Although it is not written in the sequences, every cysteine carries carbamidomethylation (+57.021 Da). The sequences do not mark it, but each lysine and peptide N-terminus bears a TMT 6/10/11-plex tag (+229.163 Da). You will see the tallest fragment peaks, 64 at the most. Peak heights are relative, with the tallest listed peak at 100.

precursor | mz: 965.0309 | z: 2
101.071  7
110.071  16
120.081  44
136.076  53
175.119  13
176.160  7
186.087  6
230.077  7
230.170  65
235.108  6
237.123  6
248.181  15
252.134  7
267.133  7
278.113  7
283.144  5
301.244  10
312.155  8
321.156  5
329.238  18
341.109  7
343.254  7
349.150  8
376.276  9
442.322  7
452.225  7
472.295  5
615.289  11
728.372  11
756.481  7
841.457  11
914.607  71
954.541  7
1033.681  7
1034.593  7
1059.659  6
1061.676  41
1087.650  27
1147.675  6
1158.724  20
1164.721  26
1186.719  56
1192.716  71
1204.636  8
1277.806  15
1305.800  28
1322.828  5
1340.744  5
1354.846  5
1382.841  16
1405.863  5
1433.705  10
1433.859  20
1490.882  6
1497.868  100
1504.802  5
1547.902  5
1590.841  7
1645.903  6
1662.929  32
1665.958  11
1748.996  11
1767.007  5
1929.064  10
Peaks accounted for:
  267.13 y2 +FT
  329.24 b1 +V
  442.32 b2 +I
  914.61 b4 +KD
  1061.68 b5 +F
  1192.72 b6 +M
  1305.80 b7 +I
  1433.86 b8 +Q
  1490.88 b9 +G
  1547.90 b10 +G
  1662.93 b11 +D
  1645.90 b11-NH3
  301.24 a1
  1033.68 a5
  1164.72 a6
  1277.81 a7
  1405.86 a8
  1929.06 p
  230.08 int(GGD)
  101.07 immonium Q
  120.08 immonium F
  230.17 whole tag
Peptide call: VIKDFMIQGGDFT (very strong, 99%)
Chemical formula: C83[13C]8H143N17[15N]2O24S; Matched intensity: 48%; Cleavages seen: 10 of 12; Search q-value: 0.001; From protein: Peptidyl-prolyl cis-trans isomerase B (PPIB, P23284); Species: Homo sapiens; Observed mass: 1928.047 Da; Cleavage: one end was not made by the enzyme; Order not shown by the fragments: K3-D4, F12-T13

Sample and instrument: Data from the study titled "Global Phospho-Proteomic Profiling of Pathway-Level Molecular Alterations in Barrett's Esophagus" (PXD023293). In terms of species, the sample is from Homo sapiens. Sample details: material: esophageal biopsy; multiplexed: Barrett's esophagus, paired adjacent normal and non-Barrett's control biopsies. Enzyme: trypsin. The mass spectrometer used for acquisition was Q Exactive HF-X. Charge deconvolution was applied to those fragments whose charge was readable.